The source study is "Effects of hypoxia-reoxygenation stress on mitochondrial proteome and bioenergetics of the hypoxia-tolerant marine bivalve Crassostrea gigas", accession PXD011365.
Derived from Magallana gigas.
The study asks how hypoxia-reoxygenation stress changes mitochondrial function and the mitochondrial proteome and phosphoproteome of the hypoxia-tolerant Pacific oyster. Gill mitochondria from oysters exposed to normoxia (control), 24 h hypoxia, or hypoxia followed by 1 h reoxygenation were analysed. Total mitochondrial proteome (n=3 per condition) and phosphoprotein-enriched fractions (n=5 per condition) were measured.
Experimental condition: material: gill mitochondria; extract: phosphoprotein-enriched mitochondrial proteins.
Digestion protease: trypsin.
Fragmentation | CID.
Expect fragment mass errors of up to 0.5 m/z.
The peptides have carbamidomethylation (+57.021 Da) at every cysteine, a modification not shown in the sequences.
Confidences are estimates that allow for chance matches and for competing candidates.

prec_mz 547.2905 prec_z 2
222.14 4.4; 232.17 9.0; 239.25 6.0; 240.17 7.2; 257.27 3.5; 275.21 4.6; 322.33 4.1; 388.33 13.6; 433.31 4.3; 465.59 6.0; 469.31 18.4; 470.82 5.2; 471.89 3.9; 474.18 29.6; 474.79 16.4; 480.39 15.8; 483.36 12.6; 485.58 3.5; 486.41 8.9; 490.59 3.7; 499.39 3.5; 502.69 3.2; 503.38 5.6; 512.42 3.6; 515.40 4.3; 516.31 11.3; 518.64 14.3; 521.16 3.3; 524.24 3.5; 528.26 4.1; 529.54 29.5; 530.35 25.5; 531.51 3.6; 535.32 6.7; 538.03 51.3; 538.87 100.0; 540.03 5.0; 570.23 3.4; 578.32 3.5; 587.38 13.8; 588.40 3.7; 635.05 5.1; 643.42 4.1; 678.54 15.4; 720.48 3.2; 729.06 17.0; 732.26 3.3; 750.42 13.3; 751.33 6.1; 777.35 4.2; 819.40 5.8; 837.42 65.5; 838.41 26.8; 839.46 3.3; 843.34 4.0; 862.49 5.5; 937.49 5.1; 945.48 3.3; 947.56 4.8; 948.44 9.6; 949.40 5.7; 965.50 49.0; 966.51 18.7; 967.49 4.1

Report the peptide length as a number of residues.
The peptide is 10 residues long.

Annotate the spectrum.
232.17 [y2+ +GR], 388.33 [y4+ +GV], 516.31 [y5+ +Q], 587.38 [y6+ +A], 750.42 [y7+ +Y], 837.42 [y8+ +S], 965.50 [y9+ +Q], 483.36 [y9++], 257.27 [b2+ +KQ], 578.32 [b5+ +SYA], 862.49 [b8+ +QGV], 819.40 [y8-H2O+], 947.56 [y9-H2O+], 948.44 [y9-NH3+], 239.25 [b2-H2O+], 240.17 [b2-NH3+], 538.03 [p-H2O++], 588.40 [y6+ isotope], 751.33 [y7+ isotope], 838.41 [y8+ isotope], 949.40 [y9-NH3+ isotope], 966.51 [y9+ isotope]

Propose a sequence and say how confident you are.
KQSYAQGVGR
Confidence in the match: near certain, 99%

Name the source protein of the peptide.
Uncharacterized protein (CGI_10007879, K1PND3), residues 51 to 60; number of other genes with the same peptide: 11.

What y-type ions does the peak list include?
y2, y4, y5, y6, y7, y8 and y9.

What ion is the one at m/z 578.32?
For m/z 578.32, the assignment is b5+: the first 5 residues (KQSYA), charge 1+.

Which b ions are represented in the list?
b2, b5 and b8.